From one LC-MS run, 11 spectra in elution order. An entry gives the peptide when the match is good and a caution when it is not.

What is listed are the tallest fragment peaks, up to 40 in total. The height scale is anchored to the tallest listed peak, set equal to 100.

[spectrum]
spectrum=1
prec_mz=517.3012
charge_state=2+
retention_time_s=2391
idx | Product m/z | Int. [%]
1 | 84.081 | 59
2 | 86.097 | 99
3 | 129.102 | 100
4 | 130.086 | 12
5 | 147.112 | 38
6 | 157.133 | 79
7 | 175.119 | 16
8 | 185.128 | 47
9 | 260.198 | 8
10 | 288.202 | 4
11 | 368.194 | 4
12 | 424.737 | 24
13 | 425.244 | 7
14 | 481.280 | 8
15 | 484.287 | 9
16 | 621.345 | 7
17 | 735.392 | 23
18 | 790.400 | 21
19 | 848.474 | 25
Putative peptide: ALLNHSHLK with an M+1 precursor (0.99)
Mods: none
Molecular formula: C46H77N15O12
Cleavages seen: 7 of 8
Order not fixed by the main ion series: S6-H7
Assigned peaks: 84.081: immonium K-NH3; 86.097: immonium L/I; 129.102: y1-H2O; 130.086: y1-NH3; 147.112: y1; 157.133: a2; 185.128: b2; 260.198: y2; 368.194: y6^2+; 424.737: y7^2+; 481.280: y8^2+; 484.287: y4; 621.345: y5; 735.392: y6; 848.474: y7

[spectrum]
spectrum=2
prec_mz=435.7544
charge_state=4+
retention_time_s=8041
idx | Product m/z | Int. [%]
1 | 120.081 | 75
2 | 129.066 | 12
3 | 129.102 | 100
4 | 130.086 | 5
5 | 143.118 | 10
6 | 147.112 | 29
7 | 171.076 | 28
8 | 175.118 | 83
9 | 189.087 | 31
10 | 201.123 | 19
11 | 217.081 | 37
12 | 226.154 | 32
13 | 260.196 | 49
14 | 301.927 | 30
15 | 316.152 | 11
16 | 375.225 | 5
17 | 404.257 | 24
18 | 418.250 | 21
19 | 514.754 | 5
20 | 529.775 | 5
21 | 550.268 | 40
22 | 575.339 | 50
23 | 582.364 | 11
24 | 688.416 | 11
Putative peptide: TDPKPGKDIVLSLDIK with an M+1 precursor (0.90)
Mods: none
Molecular formula: C78H135N19O25
Cleavages seen: 6 of 15
Order not fixed by the main ion series: T1-D2, P3-V10, S12-L13
Assigned peaks: 129.102: y1-H2O; 130.086: y1-NH3; 147.112: y1; 189.087: a2; 217.081: b2; 260.196: y2; 375.225: y3; 575.339: y5; 688.416: y6

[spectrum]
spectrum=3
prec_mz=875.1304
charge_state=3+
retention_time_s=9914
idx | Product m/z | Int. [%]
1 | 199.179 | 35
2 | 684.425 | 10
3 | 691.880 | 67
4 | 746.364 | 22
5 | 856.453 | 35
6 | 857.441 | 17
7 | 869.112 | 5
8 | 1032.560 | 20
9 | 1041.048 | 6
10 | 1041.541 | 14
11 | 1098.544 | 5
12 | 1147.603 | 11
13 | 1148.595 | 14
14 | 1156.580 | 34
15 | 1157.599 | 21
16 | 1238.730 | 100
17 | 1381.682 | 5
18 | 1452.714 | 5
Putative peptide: KTVVDGIAHIHASFN(+0.98)NTIVTITDR (0.85)
Mods: deamidation on N15
Molecular formula: C115H187N33O37
Cleavages seen: 6 of 23
Order not fixed by the main ion series: K1-V4, G6-H11, S13-F14, N16-R24
Assigned peaks: 869.112: parent-H2O^3+; 1032.560: y9; 1041.048: y19^2+; 1098.544: y20^2+; 1147.603: y10; 1381.682: y12; 1452.714: y13

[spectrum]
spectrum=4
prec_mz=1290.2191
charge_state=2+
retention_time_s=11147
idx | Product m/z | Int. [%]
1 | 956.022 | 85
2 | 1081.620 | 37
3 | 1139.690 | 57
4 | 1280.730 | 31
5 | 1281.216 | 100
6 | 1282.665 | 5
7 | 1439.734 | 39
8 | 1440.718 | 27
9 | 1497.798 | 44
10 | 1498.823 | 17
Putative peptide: ALAAIIDLKGDNEDQNVGIALLRR with an M+1 precursor (0.60)
Assigned peaks: 956.022: y17^2+; 1081.620: b11; 1139.690: y10; 1280.730: parent-H2O^2+; 1281.216: parent-NH3^2+; 1439.734: b14; 1497.798: y13

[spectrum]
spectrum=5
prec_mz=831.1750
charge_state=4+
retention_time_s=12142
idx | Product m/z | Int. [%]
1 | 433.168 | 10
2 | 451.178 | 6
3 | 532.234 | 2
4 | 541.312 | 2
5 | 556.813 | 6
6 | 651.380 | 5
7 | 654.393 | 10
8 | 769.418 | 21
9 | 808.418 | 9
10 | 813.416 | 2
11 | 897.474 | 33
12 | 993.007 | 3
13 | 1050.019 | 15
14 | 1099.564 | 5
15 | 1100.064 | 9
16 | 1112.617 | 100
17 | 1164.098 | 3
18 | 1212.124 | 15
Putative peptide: RVVEGLDQPGAVDYSC(+57.02)EPKLDGLAVSLLYR with an M+2 precursor (0.60)
Assigned peaks: 541.312: b5; 651.380: y5; 654.393: b6; 769.418: b7; 808.418: y22^3+; 897.474: b8; 1050.019: y18^2+; 1099.564: y19^2+; 1100.064: y19^2+ iso1; 1212.124: y22^2+

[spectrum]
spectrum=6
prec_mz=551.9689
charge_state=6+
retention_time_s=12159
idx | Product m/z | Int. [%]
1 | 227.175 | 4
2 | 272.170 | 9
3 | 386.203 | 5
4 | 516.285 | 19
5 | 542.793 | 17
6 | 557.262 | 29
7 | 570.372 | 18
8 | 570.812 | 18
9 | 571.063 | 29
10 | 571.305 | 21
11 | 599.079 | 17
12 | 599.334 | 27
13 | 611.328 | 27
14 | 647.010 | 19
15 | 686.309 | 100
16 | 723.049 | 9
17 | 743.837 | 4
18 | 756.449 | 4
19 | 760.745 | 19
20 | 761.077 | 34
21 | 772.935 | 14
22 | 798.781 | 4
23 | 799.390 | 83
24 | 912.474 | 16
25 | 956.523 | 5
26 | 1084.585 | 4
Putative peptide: GIRDDELLLLDLHQEPLLHQEAWGLKPR with an M+2 precursor (0.98)
Mods: none
Molecular formula: C149H238N42O43
Cleavages seen: 14 of 27
Order not fixed by the main ion series: G1-D5, D11-L12, H13-E15, P16-L18, E21-A22, G24-K26, P27-R28
Assigned peaks: 227.175: internal-LL; 272.170: y2; 542.793: y9^2+; 557.262: b5; 570.372: y5; 611.328: y10^2+; 647.010: y16^3+; 686.309: b6; 723.049: y18^3+; 756.449: y6; 760.745: y19^3+; 761.077: y19^3+ iso1; 772.935: y13^2+; 799.390: b7; 912.474: b8; 956.523: y8; 1084.585: y9

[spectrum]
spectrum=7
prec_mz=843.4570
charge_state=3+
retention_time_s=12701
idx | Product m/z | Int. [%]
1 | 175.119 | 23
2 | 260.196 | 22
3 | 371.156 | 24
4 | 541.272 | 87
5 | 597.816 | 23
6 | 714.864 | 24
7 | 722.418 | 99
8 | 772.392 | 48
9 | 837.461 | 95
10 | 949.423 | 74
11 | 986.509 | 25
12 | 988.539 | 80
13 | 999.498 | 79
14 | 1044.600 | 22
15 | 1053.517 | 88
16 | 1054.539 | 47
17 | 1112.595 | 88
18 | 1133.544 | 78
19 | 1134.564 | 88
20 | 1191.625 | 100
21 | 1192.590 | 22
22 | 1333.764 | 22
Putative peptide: LTLSHSASHFLYAAAIGLREELK with an M+1 precursor (0.60)
Assigned peaks: 260.196: y2; 541.272: b10^2+; 597.816: b11^2+; 714.864: b13^2+; 837.461: parent-NH3^3+; 988.539: y18^2+

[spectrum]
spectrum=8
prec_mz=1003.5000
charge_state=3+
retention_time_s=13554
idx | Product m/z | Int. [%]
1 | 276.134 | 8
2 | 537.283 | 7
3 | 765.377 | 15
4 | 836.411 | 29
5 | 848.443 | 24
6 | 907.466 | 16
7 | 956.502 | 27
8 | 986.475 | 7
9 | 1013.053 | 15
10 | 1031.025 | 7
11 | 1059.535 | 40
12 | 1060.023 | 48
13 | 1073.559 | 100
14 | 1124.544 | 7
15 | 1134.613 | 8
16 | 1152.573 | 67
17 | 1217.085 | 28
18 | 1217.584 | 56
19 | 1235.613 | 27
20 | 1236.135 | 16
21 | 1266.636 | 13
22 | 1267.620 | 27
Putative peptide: LSFQVEWGPYRVEVEDPQTGLVSSER with an M+1 precursor (0.90)
Mods: none
Molecular formula: C134H203N35O44
Cleavages seen: 7 of 25
Order not fixed by the main ion series: L1-Q4, P9-D16, P17-Q18, T19-R26
Assigned peaks: 276.134: internal-FQ; 537.283: y10^2+; 848.443: y8; 1031.025: y18^2+; 1059.535: y19^2+; 1073.559: y10; 1152.573: y20^2+; 1217.085: y21^2+; 1217.584: y21^2+ iso1; 1266.636: y22^2+

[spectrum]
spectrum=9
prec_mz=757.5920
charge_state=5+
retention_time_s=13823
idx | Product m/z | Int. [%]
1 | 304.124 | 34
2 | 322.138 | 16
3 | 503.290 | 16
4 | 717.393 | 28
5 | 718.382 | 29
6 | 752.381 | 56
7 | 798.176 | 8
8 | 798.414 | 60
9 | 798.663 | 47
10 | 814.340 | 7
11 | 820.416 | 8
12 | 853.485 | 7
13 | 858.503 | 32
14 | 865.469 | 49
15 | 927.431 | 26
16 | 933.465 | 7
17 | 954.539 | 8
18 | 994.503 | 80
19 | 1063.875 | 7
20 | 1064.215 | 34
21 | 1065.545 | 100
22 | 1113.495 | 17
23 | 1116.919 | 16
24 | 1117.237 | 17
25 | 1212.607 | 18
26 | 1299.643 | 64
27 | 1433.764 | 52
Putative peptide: AYSIASPNWEEHLEFFSIKVPDGPLTSQLQHLK with an M+2 precursor (0.60)
Assigned peaks: 304.124: b3-H2O; 322.138: b3; 717.393: y13^2+; 853.485: y7; 954.539: y8; 1063.875: y27^3+; 1064.215: y27^3+ iso1; 1212.607: b32^3+; 1433.764: y13

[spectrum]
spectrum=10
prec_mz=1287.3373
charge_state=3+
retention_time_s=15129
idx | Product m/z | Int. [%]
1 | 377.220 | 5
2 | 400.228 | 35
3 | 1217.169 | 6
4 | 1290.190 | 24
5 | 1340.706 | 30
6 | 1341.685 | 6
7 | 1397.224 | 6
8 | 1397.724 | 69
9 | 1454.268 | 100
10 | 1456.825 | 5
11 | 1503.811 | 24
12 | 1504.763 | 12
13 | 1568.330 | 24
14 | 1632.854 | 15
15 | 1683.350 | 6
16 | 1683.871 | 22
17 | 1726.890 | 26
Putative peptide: VRAEHVGFVFQSFQLLDSLNALENVMLPLELDGR with an M+3 precursor (0.50)
Assigned peaks: 1504.763: b13; 1632.854: b14; 1683.871: y15

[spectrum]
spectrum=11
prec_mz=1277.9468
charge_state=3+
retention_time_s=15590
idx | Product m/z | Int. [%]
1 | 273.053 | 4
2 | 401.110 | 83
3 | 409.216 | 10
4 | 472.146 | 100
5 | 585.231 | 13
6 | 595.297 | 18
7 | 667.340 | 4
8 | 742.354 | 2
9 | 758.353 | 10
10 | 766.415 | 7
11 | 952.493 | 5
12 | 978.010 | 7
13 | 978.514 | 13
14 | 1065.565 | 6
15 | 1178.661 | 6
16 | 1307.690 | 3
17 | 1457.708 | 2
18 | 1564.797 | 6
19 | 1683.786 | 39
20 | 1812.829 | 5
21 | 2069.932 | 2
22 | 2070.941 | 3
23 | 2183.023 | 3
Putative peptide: C(+39.99)EQALPLPDLMVWLLEQEPEGATDELLYWFSR (0.40)
Assigned peaks: 273.053: b2; 401.110: b3; 409.216: y3; 472.146: b4; 585.231: b5; 595.297: y4; 667.340: internal-PLPDLM; 742.354: internal-PDLMVW; 758.353: y5; 1457.708: y12; 1683.786: y14; 1812.829: y15; 2069.932: y17; 2070.941: y17 iso1; 2183.023: y18

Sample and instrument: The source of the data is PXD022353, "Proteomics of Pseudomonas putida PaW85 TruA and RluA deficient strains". Source organism: Pseudomonas putida KT2440. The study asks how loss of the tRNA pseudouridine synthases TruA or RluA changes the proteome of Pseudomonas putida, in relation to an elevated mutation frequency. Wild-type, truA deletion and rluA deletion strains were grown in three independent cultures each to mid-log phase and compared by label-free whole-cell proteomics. Cleaved with trypsin. The spectra were recorded on LTQ Orbitrap XL.